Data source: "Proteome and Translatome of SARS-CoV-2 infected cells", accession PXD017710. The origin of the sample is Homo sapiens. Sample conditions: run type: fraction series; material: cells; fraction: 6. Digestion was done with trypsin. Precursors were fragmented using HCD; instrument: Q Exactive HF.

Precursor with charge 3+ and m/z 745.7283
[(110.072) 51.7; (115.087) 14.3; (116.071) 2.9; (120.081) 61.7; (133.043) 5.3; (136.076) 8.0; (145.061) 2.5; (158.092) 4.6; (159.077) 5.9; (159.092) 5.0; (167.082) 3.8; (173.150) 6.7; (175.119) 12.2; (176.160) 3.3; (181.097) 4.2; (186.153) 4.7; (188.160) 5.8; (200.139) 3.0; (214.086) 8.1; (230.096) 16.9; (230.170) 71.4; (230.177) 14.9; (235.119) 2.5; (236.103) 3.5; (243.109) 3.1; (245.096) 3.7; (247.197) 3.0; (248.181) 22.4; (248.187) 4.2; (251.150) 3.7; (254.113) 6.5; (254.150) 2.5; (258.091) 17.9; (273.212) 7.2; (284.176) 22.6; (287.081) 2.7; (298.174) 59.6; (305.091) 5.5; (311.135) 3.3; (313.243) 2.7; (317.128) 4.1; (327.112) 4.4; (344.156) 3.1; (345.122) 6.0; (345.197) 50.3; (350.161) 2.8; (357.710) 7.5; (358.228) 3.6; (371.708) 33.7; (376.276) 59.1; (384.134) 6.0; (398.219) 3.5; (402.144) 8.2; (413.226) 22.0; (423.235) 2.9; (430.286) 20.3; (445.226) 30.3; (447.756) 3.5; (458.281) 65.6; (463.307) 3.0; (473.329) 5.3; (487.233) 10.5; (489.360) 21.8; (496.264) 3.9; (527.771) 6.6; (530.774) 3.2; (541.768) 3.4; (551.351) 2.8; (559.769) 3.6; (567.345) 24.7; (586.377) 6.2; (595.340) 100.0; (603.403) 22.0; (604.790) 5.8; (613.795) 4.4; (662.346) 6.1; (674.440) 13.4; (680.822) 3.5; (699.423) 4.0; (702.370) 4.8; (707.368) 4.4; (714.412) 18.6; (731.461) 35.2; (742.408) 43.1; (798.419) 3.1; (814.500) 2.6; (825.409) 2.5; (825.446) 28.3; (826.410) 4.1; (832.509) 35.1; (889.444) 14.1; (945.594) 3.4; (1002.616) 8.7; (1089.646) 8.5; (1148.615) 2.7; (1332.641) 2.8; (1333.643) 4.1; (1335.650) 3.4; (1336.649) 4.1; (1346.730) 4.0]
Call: (+229.16)-DIHFM(+15.99)PC(+57.02)SGLTGANLK(+229.16) (tentative, 60%); (+229.16)-DIHFM(+15.99)PC(+57.02)SGLTGANIK(+229.16) (tentative, 40%)
The sequence fits with Ile and with Leu.
Neutral mass: 2234.163 Da
Assigned peaks, assuming the first: immonium H 110.072, immonium F 120.081, immonium C(cam) 133.043, int(SG) 145.061, int(TG) 159.077, int(PC(+57.02)-CO) 230.096, tag ion 230.170, int(GAN) 243.109, int(M(+15.99)P) 245.096, int(IH) 251.150, int(PC(+57.02)) 258.091, int(C(+57.02)SG-H2O) 287.081, b3++ 298.174, int(C(+57.02)SG) 305.091, int(PC(+57.02)S-H2O) 327.112, int(TGAN) 344.156, int(PC(+57.02)S) 345.122, b1+ 345.197, b4++ 371.708, y1+ 376.276, int(IHF) 398.219, int(PC(+57.02)SG) 402.144, a2+ 430.286, b5++ 445.226, b2+ 458.281, y2+ 489.360, a3+ 567.345, y3-NH3+ 586.377, b3+ 595.340, y3+ 603.403, y4+ 674.440, a4+ 714.412, y5+ 731.461, b4+ 742.408, y6-H2O+ 814.500, b5-CH4SO+ 825.446, y6+ 832.509, b5+ 889.444, y7+ 945.594, y8+ 1002.616, y9+ 1089.646, y11+ 1346.730